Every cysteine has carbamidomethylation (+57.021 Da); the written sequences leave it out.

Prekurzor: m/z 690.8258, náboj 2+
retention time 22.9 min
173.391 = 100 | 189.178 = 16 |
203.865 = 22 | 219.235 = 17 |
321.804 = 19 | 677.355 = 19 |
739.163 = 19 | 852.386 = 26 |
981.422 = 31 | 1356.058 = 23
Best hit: ANTIEGGTSEVM[+15.9949]R
Probability: 60%
Neutral mass: 1379.637 Da
Matched peaks: 852.386 = y8; 981.422 = y9

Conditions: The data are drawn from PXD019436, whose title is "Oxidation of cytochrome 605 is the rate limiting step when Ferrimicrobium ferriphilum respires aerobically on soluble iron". Source organism: Ferrimicrobium acidiphilum DSM 19497. Recorded for this sample: run type: fraction series; strain: DSM 19497; material: cells; fraction: basic reverse phase fraction 03. The digesting enzyme was trypsin. Instrument and fragmentation method: Orbitrap Fusion, HCD.